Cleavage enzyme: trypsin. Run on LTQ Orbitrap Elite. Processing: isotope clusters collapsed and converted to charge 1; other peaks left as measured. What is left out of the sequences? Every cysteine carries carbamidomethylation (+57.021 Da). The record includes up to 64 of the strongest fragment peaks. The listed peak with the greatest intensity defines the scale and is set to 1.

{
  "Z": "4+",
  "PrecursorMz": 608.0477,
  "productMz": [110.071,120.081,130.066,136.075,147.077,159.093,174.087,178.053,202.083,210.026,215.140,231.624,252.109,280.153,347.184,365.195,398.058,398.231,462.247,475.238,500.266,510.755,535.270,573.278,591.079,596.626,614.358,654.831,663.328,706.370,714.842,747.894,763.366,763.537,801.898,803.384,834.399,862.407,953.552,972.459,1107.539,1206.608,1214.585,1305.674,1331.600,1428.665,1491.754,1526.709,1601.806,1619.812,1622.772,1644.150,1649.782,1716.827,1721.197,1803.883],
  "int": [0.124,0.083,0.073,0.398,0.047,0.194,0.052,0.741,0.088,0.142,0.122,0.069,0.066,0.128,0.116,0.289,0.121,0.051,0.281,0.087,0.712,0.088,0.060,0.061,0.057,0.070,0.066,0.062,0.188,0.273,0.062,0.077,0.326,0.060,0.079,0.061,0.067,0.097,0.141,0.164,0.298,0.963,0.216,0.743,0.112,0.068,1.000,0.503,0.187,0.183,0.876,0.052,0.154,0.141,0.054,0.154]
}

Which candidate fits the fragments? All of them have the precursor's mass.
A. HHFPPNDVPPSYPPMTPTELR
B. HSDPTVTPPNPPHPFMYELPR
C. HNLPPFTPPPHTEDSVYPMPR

Option: C; peptide: HNLPPFTPPPHTEDSVYPMPR.

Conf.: confident
Fragment ions:
immonium H	110.071
immonium F	120.081
immonium Y	136.075
b4 2+	231.624
b2	252.109
b5 2+	280.153
b3-H2O	347.184
b3	365.195
b4	462.247
y4	500.266
y5	663.328
b6	706.370
y12 2+	714.842
y13 2+	763.366
y14-NH3 2+	803.384
b15 2+	834.399
y15 2+	862.407
y11	1331.600
y12	1428.665
y14	1622.772
b15-H2O	1649.782